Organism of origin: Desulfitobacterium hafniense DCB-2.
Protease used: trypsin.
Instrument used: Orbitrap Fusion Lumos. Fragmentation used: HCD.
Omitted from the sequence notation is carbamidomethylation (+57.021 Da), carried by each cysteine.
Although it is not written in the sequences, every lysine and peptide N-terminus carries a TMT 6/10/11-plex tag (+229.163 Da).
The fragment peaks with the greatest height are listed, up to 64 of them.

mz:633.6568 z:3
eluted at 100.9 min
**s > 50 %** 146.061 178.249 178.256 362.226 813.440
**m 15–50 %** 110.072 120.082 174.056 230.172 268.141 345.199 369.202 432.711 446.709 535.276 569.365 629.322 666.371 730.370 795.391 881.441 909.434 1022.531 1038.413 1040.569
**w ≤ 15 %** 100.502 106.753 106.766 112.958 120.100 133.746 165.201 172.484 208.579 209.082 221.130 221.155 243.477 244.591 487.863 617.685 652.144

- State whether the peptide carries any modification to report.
  Yes, it bears oxidation to kynurenine on W2 and oxidation on M9.

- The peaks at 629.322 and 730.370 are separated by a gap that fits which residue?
  It works out to 101.048, which fits threonine (T) (residue mass 101.048).

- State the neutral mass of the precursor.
  The neutral mass is 1897.949 Da, from (m/z − 1.00728) × 3.

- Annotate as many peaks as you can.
  369.202  y3
629.322  y5
730.370  y6
345.199  b1
535.276  b2
795.391  b4
909.434  b5
666.371  y6-CH4SO
813.440  y7-CH4SO
1040.569  y9-CH4SO
881.441  a5
110.072  immonium H
120.082  immonium F
230.172  whole tag

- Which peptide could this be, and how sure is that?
  DW[+3.9949]PYNLFTM[+15.9949]IHGR
Confidence: fairly confident, 90%

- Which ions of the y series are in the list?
  y3, y5 and y6.

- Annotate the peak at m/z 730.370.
  That's y6 at m/z 730.370, in other words the last 6 residues (TMIHGR), charge 1+.

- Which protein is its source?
  siroheme decarboxylase (Dhaf_3349, B8G2L7), residues 282 to 294.